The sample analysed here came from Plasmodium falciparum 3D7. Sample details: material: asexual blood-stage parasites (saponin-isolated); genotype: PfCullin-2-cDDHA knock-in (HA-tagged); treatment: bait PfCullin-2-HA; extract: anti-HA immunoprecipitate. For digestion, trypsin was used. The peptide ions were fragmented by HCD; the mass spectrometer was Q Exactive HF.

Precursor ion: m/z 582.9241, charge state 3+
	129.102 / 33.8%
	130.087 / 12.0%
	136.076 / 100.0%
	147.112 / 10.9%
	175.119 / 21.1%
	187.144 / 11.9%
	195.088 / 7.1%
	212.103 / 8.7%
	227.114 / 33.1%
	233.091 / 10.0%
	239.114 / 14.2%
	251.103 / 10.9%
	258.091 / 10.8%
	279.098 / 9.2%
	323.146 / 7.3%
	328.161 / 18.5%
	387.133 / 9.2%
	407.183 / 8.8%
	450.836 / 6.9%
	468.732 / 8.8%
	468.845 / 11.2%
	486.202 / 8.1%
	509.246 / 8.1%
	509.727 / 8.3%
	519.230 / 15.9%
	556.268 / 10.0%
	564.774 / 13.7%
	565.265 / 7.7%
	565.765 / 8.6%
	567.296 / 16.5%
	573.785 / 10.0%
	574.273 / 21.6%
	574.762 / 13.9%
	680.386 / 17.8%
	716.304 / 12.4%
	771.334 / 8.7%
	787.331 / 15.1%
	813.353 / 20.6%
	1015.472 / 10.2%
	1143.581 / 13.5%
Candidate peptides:
- YDSVHGQFPC[Carbamidomethyl]EVTHA 0.99
Mods: carbamidomethylation on C10 | Chemical formula: C76H107N21O25S | Monoisotopic mass: 1745.7468 Da | Error: +2.1 ppm | Intensity explained: 44% | Bond coverage: 7 of 14 | Protein match: Glyceraldehyde-3-phosphate dehydrogenase (PF3D7_1462800, Q8IKK7) | Residues: 49-63 | Observed mass: 1745.750 Da | Residues the ladder does not order: Y1-D2, S3-Q7, E11-V12, H14-A15
Explained peaks: 136.076 is imm. Y, 227.114 is y2, 251.103 is a2, 279.098 is b2, 323.146 is int HGQ, 328.161 is y3, 387.133 is int PC[Carbamidomethyl]E, 407.183 is y7(2+), 486.202 is int PC[Carbamidomethyl]EV, 556.268 is y5, 716.304 is y6, 787.331 is b7, 813.353 is y7